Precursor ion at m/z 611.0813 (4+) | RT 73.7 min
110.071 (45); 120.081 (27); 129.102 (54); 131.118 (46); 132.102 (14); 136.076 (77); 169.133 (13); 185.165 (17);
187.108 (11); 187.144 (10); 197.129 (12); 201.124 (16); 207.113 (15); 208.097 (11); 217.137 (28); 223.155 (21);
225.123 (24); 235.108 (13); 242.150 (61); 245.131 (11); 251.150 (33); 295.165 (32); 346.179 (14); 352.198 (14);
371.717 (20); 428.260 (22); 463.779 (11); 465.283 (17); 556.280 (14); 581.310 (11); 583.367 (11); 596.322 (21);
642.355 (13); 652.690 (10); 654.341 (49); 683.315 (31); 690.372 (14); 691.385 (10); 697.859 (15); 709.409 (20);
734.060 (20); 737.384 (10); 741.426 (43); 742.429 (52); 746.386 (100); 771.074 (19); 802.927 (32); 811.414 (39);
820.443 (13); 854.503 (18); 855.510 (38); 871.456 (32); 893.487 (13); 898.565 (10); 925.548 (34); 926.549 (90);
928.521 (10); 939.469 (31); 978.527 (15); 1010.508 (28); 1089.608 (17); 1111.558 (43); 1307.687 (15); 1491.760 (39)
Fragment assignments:
mz,ion
110.071,imm H
132.102,y1
136.076,imm Y
169.133,PV-CO internal
197.129,PV internal
201.124,VT internal
217.137,MI-CO internal
223.155,IH-CO internal
225.123,b2-NH3
242.150,b2
245.131,MI internal
251.150,IH internal
346.179,MIT internal
352.198,TIH internal
465.283,ITIH internal
556.280,y9²⁺
581.310,y15³⁺
652.690,y17³⁺
654.341,y11²⁺
683.315,y5
690.372,y18³⁺
697.859,y12²⁺
734.060,y19³⁺
737.384,y13-H2O²⁺
746.386,y13²⁺
802.927,y14²⁺
811.414,y6
820.443,b7-NH3
871.456,y15²⁺
939.469,y7
978.527,y17²⁺
1010.508,y8
1111.558,y9
1307.687,y11
1491.760,y13
Candidate: LQMITIHLPSPVTAQKYRCEL, 99%
Chemical formula: C109H181N29O30S2
Precursor error: -0.4 ppm
Share of listed intensity explained: 58%
Bond coverage: 14 of 20
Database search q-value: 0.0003
Protein: Elongation factor 2 (EEF2, P13639)
Organism: Homo sapiens

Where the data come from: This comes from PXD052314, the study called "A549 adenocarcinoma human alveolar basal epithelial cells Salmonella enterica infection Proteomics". Organisms in this study: Escherichia coli and Homo sapiens. The sample: strain: A549; material: cells. The samples were not digested with a protease. The fragmentation method was HCD, and the measurements were made on Orbitrap Exploris 480.